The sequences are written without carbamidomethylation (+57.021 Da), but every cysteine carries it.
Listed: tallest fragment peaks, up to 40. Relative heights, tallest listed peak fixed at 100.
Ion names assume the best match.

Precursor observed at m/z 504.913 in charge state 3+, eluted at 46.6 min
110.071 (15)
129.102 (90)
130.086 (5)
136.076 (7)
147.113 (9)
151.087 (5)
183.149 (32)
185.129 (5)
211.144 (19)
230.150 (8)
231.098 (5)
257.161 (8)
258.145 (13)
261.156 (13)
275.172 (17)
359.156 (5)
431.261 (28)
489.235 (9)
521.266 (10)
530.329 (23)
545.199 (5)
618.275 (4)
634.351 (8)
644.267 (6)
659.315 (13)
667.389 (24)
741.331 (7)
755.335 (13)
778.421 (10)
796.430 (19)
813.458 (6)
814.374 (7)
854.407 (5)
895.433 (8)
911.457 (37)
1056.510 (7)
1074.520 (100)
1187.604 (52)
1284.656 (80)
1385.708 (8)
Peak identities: 147.113 y1+ | 741.331 y5+ | 854.407 y6+ | 659.315 b5+ | 129.102 y1-H2O+ | 130.086 y1-NH3+ | 136.076 imm. Y
Sequence: FRPEELCDYRK, 0.75
Observed mass: 1511.717 Da

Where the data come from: Proteolysis was carried out with trypsin. Data acquired on Orbitrap Exploris 480.